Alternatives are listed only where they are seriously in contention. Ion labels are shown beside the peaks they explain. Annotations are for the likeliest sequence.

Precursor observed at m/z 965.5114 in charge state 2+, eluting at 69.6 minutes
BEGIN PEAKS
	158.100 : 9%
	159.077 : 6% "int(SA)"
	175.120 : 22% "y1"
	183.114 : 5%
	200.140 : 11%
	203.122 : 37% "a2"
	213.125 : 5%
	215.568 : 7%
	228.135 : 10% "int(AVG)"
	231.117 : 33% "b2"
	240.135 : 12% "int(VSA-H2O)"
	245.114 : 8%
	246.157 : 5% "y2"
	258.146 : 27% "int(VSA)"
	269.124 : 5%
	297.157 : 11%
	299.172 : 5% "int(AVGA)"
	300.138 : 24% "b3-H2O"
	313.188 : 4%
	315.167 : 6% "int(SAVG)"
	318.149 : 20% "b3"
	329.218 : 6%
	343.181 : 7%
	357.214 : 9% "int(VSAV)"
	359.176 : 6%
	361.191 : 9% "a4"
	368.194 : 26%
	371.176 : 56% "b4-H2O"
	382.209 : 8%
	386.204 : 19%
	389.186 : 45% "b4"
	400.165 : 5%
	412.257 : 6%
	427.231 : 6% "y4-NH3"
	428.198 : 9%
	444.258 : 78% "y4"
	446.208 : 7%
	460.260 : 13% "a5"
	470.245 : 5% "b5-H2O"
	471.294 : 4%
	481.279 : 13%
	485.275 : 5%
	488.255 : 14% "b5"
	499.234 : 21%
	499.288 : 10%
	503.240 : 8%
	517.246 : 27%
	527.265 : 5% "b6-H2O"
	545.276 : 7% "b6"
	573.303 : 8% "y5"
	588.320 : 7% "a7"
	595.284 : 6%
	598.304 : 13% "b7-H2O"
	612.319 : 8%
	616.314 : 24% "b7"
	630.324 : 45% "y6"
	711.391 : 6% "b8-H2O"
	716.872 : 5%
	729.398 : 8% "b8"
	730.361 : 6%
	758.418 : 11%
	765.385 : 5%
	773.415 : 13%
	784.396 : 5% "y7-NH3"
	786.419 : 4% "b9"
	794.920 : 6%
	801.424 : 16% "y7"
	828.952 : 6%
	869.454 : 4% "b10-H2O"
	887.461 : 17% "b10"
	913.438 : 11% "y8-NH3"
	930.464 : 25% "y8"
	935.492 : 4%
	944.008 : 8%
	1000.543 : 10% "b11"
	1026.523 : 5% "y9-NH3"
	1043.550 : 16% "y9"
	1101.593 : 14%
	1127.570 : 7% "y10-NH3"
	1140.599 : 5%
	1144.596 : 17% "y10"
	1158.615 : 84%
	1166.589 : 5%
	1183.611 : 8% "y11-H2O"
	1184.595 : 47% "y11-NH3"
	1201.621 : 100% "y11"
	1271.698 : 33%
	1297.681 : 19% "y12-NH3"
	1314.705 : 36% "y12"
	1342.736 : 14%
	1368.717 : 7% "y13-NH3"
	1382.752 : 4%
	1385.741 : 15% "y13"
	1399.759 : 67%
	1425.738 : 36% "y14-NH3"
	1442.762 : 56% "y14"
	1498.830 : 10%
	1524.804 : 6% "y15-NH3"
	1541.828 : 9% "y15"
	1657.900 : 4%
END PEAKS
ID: MVSAVGAIGTIEK(+43.01)GEPTAR
How sure: 0.90
Next best: none
Elemental formula: C81H140N24O28S
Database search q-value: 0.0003
Stretches of unproven order: M1-V2, P16-T17

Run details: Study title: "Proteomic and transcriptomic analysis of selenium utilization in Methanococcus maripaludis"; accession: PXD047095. Species sampled: Methanococcus maripaludis. The study asks which genes and proteins of the methanogenic archaeon Methanococcus maripaludis respond to selenium supply. Five replicate cultures grown with selenite (culture 0) were serially passaged eight times in selenium-free medium (cultures 1 to 8), and the proteome and transcriptome of selenium-adequate and selenium-depleted cells were compared. Selenium sources and putative transporter mutants were further tested with a reporter strain. The sample: strain: JJ (DSM 2067); genome: CP026606; material: cells; medium: McSe medium. Proteins were proteolysed with trypsin. Peptides were fragmented with HCD and the spectra were recorded on Q Exactive.